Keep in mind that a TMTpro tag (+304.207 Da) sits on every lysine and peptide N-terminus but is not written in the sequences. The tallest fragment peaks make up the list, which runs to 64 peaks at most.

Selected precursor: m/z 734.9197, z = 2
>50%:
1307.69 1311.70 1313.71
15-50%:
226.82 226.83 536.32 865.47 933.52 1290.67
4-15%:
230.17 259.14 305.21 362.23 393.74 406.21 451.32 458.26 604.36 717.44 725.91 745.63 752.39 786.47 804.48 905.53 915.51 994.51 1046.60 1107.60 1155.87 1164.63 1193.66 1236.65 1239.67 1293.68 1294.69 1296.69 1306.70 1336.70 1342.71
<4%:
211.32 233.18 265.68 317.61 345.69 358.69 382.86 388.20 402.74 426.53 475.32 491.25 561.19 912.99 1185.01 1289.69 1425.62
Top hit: GLELSELFTR (very strong, 99%)
Molecular formula: C60[13C]7H110N14[15N]2O20; Calculated mass: 1467.8258 Da; Precursor error: -0.6 ppm; Bonds covered: 8 of 9; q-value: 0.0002; From protein: Uncharacterized protein (Bd2910, Q6MJ73); Taxon: Bdellovibrio bacteriovorus; Observed mass: 1467.825 Da
Ions assigned: 536.32: y(4) | 752.39: y(6) | 865.47: y(7) | 994.51: y(8) | 1107.60: y(9) | 362.23: b(1) | 475.32: b(2) | 604.36: b(3) | 717.44: b(4) | 804.48: b(5) | 933.52: b(6) | 1046.60: b(7) | 1193.66: b(8) | 259.14: y(2)-NH3 | 406.21: y(3)-NH3 | 786.47: b(5)-H2O | 915.51: b(6)-H2O | 905.53: a(6) | 725.91: p-H2O^2+ | 491.25: internal ELFT | 305.21: tag ion

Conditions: Organism(s): Bdellovibrio bacteriovorus HD100. Experimental condition: strain: HD100 and K-12 MG1655; material: cell pellet; genotype: wild type; medium: Ca/HEPES buffer. Proteolysis: trypsin. Data acquired on Orbitrap Fusion Lumos.